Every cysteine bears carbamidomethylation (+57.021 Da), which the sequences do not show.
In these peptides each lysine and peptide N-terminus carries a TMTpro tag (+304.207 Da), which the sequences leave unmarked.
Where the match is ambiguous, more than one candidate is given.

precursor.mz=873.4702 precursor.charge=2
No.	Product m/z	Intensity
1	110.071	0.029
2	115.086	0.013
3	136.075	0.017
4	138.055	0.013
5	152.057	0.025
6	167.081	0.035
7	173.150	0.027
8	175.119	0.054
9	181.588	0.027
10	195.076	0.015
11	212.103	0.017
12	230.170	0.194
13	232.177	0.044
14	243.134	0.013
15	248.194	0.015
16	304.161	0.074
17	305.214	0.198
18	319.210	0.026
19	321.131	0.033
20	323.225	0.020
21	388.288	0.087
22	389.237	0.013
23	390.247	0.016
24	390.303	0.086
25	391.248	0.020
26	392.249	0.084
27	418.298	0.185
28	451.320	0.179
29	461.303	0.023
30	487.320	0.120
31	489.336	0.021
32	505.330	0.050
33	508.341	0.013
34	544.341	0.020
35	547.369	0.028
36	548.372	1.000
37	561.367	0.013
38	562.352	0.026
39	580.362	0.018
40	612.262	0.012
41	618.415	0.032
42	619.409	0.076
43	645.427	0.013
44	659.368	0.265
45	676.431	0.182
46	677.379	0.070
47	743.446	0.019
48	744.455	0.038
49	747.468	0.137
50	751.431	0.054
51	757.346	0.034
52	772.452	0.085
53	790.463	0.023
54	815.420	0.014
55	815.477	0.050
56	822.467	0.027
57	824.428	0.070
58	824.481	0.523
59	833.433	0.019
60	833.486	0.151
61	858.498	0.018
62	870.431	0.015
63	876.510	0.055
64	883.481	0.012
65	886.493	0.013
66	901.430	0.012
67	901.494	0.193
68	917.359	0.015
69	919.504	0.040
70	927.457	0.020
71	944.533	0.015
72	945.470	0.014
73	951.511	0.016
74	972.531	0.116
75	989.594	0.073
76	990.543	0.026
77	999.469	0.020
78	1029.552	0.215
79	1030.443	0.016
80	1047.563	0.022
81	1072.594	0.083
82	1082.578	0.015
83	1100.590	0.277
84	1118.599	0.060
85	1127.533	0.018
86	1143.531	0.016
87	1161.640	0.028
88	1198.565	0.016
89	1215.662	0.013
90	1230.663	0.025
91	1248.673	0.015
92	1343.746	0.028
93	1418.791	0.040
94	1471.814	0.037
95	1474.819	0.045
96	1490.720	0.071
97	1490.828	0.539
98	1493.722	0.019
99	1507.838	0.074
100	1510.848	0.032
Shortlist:
1) LS[Phospho]GDLEAGAPK | near certain, 99%
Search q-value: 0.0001; Observed mass: 1744.926 Da
Assigned peaks: 451.320 is y1; 548.372 is y2; 619.409 is y3; 676.431 is y4; 747.468 is y5; 876.510 is y6; 989.594 is y7; 1161.640 is y9; 418.298 is b1; 757.346 is b4; 870.431 is b5; 999.469 is b6; 1127.533 is b8; 1198.565 is b9; 858.498 is y6-H2O; 1230.663 is y10-H3PO4; 487.320 is b2-H3PO4; 544.341 is b3-H3PO4; 659.368 is b4-H3PO4; 772.452 is b5-H3PO4; 901.494 is b6-H3PO4; 972.531 is b7-H3PO4; 1029.552 is b8-H3PO4; 1100.590 is b9-H3PO4; 390.303 is a1; 824.481 is prec-H3PO4++; 243.134 is int. LE; 305.214 is intact tag

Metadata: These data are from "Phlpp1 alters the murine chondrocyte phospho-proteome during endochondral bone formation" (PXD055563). The sample material stems from Mus musculus. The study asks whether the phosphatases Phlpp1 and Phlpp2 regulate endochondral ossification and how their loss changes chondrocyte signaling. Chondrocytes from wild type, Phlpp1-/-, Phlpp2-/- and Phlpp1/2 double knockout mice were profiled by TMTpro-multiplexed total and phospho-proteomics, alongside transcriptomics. The protease used was trypsin. Instrument = Orbitrap Fusion Lumos.